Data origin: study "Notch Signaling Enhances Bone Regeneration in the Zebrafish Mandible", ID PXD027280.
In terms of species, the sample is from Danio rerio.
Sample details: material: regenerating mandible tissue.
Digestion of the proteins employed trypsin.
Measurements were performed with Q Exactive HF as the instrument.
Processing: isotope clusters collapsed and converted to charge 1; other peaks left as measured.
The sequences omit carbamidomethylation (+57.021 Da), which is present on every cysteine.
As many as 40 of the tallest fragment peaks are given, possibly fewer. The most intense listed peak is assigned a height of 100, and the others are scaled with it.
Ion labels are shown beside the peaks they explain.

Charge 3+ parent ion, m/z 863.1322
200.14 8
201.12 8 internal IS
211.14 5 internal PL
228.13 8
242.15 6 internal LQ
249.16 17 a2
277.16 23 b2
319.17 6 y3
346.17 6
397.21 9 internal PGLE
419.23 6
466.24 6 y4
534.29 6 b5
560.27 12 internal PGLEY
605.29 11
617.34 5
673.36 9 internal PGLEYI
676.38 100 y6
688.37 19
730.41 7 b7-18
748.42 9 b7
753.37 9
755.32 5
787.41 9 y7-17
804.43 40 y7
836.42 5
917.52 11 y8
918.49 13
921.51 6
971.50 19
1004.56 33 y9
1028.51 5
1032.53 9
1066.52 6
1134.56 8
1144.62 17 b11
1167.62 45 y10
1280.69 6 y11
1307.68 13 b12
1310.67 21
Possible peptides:
* IYISGLTPGLEYIYSLQPLFSGR [0.99]
Error: +0.5 ppm | Backbone bonds with an ion: 12 of 22 | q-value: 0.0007 | Protein's organism: Danio rerio | Measured neutral mass: 2586.375 Da | Residues whose order the peaks leave open: I1-Y2, I3-G5, L6-T7, P8-E11, P18-L19, S21-R23